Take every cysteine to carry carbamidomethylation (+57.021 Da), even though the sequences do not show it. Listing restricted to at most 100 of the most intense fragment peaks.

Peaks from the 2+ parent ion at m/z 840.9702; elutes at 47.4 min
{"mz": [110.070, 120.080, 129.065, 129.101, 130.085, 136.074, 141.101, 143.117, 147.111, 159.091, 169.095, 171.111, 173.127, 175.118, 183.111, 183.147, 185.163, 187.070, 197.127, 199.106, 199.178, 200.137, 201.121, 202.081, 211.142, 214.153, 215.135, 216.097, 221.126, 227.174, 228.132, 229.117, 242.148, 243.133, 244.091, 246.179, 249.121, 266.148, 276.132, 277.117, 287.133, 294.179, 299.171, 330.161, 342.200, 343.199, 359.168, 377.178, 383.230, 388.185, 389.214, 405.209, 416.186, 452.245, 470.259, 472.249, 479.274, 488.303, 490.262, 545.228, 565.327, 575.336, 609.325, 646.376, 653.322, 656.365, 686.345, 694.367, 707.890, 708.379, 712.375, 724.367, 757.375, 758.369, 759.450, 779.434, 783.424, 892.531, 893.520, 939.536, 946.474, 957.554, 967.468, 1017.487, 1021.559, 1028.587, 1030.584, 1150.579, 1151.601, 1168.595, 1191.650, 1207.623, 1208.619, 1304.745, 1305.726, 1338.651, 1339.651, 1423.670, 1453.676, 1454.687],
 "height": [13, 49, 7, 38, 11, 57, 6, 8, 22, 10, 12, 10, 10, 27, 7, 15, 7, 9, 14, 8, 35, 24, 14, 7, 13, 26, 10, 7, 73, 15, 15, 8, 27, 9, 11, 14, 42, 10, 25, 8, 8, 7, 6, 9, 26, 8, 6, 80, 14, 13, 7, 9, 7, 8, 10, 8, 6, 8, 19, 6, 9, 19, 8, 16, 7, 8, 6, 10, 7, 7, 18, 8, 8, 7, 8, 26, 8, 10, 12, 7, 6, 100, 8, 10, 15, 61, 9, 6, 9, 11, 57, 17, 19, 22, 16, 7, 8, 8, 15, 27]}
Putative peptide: TFQLYAPTIASIEVK
Confidence: fairly high
Other possibilities: none
PTMs: none
Theoretical neutral mass: 1679.9134 Da
Error: +7.4 ppm
Matched intensity: 59%
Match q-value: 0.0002
Neutral mass: 1679.926 Da
Order not fixed by the main ion series: T1-F2, P7-T8, I12-E13
Fragment matches: 120.08 imm F, 129.10 y1-H2O, 130.09 y1-NH3, 136.07 imm Y, 141.10 internal AP-CO, 147.11 y1, 169.10 internal AP, 171.11 internal PT-CO, 173.13 internal SI-CO, 183.11 internal SI-H2O, 197.13 internal TI-H2O, 199.11 internal PT, 201.12 internal SI, 214.15 internal QL-CO, 215.14 internal TI, 221.13 a2, 229.12 internal EV, 242.15 internal QL, 243.13 internal IE, 246.18 y2, 249.12 b2, 276.13 internal FQ, 330.16 internal SIE, 359.17 b3-H2O, 377.18 b3, 389.21 internal FQL, 405.21 internal QLY, 470.26 internal PTIAS, 472.25 b4-H2O, 488.30 y4, 490.26 b4, 575.34 y5, 646.38 y6, 653.32 b5, 707.89 y13-H2O(2+), 708.38 y13-NH3(2+), 724.37 b6, 759.45 y7, 939.54 y9-H2O, 957.55 y9, 1028.59 y10, 1191.65 y11, 1304.75 y12
Probable co-eluting peptide: LIDMGEEIGLATVYR, 2+, precursor 840.44. Ions: 175.12 y1, 227.17 b2, 342.20 b3, 779.43 y7, 1021.56 y9, 1207.62 y11, 1338.65 y12, 1453.68 y13

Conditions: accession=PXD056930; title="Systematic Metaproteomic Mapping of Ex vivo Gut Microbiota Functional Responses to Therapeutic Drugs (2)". The sample: organism: human gut metagenome; material: feces (ex vivo cultured gut microbiota). The proteins had been digested by trypsin. Recorded with HCD fragmentation (instrument: Orbitrap Exploris 480).